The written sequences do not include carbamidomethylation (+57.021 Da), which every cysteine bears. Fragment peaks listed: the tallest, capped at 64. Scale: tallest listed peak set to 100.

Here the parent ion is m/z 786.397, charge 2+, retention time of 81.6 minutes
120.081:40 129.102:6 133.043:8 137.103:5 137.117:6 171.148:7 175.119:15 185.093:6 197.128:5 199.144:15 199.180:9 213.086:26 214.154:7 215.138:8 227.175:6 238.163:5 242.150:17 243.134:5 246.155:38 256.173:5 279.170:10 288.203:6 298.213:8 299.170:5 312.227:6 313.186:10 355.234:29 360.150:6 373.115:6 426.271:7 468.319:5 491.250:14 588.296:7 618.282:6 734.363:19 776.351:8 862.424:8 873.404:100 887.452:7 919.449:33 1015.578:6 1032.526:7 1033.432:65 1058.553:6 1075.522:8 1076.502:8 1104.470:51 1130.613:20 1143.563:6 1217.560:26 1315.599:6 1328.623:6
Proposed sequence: LLQLACPGTGEADAR (confidence 99%)
Modified residues: only the fixed ones
Formula: C65H110N20O23S
Backbone bonds with an ion: 9 of 14
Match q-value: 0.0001
Neutral mass: 1570.779 Da
Residues the ladder does not order: G8-T9, G10-D13
Fragment matches: 175.119 is y(1), 246.155 is y(2), 618.282 is y(6), 776.351 is y(8), 873.404 is y(9), 1033.432 is y(10), 1104.470 is y(11), 1217.560 is y(12), 227.175 is b(2), 355.234 is b(3), 468.319 is b(4), 199.180 is a(2), 214.154 is internal-LQ-CO, 242.150 is internal-LQ, 313.186 is internal-QLA, 426.271 is internal-LQLA, 133.043 is imm C(cam)

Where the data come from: Protein cleavage by trypsin. Spectra from Q Exactive Plus.